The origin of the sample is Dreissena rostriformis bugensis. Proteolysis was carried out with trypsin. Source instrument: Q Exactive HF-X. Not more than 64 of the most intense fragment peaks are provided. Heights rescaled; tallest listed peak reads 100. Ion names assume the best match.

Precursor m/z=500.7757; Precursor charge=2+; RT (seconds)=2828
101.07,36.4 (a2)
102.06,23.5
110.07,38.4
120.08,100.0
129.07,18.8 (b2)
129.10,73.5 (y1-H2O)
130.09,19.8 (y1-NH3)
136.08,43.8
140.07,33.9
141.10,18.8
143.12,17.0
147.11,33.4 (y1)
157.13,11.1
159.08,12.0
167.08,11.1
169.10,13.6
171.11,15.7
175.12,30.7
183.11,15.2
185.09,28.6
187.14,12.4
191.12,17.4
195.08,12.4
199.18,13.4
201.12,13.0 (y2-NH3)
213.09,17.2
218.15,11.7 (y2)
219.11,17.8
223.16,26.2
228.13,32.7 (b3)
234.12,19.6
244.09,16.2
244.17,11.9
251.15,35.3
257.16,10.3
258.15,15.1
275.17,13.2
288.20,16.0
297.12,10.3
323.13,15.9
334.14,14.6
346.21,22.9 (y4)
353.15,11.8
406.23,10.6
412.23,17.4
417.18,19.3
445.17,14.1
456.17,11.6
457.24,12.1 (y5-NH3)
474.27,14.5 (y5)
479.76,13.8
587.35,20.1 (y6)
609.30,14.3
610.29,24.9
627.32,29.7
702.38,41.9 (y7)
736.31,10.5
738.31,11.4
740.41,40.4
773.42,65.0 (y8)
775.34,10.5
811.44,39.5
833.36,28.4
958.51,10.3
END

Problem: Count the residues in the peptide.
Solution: Residue count: 11.

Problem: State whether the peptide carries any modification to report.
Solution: No.

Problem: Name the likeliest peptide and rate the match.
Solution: GAVADIQGAAK (prob. 98%)
Probable second peptide in the scan: ETQDAFALQSHQK [z=3] - y2 275.17, y3 412.23, y5 627.32, y6 740.41, y7 811.44, y8 958.51